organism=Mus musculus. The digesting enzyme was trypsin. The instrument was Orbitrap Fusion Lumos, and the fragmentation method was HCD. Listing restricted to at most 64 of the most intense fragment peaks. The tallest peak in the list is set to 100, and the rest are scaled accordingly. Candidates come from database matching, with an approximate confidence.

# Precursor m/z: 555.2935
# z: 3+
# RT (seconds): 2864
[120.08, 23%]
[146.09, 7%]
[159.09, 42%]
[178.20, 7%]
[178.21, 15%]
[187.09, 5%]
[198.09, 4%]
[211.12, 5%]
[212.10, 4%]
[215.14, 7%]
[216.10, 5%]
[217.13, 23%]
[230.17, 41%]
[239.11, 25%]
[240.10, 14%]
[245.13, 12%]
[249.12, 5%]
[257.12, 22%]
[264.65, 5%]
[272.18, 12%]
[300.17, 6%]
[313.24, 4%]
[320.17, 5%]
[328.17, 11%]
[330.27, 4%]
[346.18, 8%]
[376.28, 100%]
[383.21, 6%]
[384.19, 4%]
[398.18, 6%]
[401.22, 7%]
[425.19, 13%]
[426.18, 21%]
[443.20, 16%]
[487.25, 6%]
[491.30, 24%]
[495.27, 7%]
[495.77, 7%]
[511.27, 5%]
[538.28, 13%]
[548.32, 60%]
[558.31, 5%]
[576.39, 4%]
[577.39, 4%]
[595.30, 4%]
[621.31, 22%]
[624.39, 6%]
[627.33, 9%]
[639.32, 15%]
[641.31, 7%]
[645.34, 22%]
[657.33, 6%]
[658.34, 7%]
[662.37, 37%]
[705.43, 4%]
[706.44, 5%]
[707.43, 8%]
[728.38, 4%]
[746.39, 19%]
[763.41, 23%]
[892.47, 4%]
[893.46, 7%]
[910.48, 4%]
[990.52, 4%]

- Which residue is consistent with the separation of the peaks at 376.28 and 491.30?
  Difference 115.02, in line with aspartate (D) (residue mass 115.03).

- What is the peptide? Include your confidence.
  QQWITPFTNGDK[+229.1629]
Match confidence: 0.99
Could also be: none in contention

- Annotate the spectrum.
  imm(F) at 120.08; imm(W) at 159.09; int TN-18 at 198.09; int IT at 215.14; int TN at 216.10; int PF-28 at 217.13; tag ion at 230.17; b2-18 at 239.11; b2-17 at 240.10; int PF at 245.13; int FT at 249.12; b2 at 257.12; int WI-28 at 272.18; int WI at 300.17; int TPF-18 at 328.17; int TPF at 346.18; y1 at 376.28; int WIT-18 at 383.21; int WIT at 401.22; b3-18 at 425.19; b3-17 at 426.18; b3 at 443.20; y2 at 491.30; y7-18^2+ at 495.27; y7-18^2+ isotope at 495.77; b4-18 at 538.28; y3 at 548.32; b5-18 at 639.32; y4-17 at 645.34; b5 at 657.33; y4 at 662.37; y5-17 at 746.39; y5 at 763.41; y6-18 at 892.47; y6-17 at 893.46; y6 at 910.48

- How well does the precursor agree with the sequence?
  The theoretical m/z is 555.2929, which gives an error of +1.1 ppm.

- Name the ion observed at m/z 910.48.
  The annotation at m/z 910.48 is y6, which stands for the last 6 residues (FTNGDK), charge 1+.

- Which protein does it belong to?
  Short-chain specific acyl-CoA dehydrogenase, mitochondrial (Acads, Q07417), residues 137 to 148.